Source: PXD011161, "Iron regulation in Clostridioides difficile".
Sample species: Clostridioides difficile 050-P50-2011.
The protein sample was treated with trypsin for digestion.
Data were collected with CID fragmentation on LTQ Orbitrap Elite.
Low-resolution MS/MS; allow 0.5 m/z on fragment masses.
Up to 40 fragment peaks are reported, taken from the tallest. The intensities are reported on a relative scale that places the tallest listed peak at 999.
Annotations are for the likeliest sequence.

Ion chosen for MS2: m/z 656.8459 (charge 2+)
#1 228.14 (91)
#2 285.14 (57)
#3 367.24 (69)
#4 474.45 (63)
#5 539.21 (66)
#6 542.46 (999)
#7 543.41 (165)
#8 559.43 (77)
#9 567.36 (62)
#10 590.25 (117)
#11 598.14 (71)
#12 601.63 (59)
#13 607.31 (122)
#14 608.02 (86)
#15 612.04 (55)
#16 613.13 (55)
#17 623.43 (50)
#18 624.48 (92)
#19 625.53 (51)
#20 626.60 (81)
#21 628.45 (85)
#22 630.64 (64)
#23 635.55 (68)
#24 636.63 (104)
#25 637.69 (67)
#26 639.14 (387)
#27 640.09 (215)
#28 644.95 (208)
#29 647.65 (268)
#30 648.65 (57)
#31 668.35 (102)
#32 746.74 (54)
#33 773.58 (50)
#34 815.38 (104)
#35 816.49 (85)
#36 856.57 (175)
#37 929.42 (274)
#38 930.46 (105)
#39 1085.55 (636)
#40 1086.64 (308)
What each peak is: y5 567.36, y6 +T 668.35, y7 +F 815.38, y8 +N 929.42, y10 +GV 1085.55, y11^2 +Q 607.31, b2 +VQ 228.14, b3 +G 285.14, parent-18^2 647.65, y8 isotope 930.46, y10 isotope 1086.64
Proposed sequence: VQGVNFTSIYGK [secure]
Calculated mass: 1311.6823 Da; Intensity explained: 36%; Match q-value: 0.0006; Order not fixed by the main ion series: S8-K12